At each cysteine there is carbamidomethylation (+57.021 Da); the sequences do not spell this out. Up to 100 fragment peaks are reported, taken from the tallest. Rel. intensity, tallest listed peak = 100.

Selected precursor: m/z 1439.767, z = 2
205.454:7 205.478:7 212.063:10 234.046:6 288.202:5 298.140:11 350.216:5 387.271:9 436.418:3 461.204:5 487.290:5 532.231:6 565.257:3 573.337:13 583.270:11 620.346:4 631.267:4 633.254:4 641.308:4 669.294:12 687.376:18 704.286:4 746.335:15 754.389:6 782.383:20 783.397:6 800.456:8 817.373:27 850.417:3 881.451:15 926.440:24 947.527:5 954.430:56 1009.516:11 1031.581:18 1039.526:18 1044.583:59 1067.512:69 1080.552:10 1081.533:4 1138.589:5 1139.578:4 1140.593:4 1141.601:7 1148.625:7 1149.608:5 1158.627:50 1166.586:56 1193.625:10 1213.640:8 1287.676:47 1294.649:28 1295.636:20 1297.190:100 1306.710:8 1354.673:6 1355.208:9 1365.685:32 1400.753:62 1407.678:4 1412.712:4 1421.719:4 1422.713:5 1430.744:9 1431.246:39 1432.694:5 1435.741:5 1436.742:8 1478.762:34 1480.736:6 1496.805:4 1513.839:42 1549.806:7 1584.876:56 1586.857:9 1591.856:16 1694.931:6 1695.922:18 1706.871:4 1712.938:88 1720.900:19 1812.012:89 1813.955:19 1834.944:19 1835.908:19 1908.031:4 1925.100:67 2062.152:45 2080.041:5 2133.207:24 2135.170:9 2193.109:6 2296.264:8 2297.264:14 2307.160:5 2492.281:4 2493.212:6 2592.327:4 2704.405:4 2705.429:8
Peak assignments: 288.202 is y2, 387.271 is y3, 573.337 is y5, 687.376 is y6, 800.456 is y7, 947.527 is y8, 1044.583 is y9, 1158.627 is y10, 1287.676 is y11, 1400.753 is y12, 1513.839 is y13, 1584.876 is y14, 1712.938 is y15, 1812.012 is y16, 1925.100 is y17, 2062.152 is y18, 1031.581 is y18²⁺, 2133.207 is y19, 2296.264 is y20, 1148.625 is y20²⁺, 1297.190 is y23²⁺, 583.270 is b6, 746.335 is b7, 817.373 is b8, 954.430 is b9, 1067.512 is b10, 1166.586 is b11, 1294.649 is b12, 1365.685 is b13, 1478.762 is b14, 1591.856 is b15, 1720.900 is b16, 1834.944 is b17, 2492.281 is b23, 2704.405 is b25, 1141.601 is y10-NH3, 1496.805 is y13-NH3, 1694.931 is y15-H2O, 1695.922 is y15-NH3, 1908.031 is y17-NH3, 565.257 is b6-H2O, 926.440 is a9, 1039.526 is a10, 1138.589 is a11, 1430.744 is p-H2O²⁺, 1431.246 is p-NH3²⁺, 298.140 is internal PAE, 350.216 is internal HLV, 461.204 is internal PAEY, 2297.264 is y20 13C, 2705.429 is b25 13C
Potential peptides:
1. LGDPAEYAHLVQAIIENPFLNGEVIR (very strong)
Modifications: none
Elemental formula: C131H204N34O39
Calculated monoisotopic mass: 2877.5025 Da
Explained intensity: 80%
Backbone bonds with an ion: 20 of 25
Protein: 3-hydroxyacyl-CoA dehydrogenase type-2 (HSD17B10, Q99714)
Organism: Homo sapiens
Observed mass: 2877.519 Da
Stretches of unproven order: L1-D3, P4-E6, G22-E23

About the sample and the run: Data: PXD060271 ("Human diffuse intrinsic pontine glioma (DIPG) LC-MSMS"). Sample from Homo sapiens. enzyme=trypsin. The instrument was Q Exactive HF, and the fragmentation method was HCD.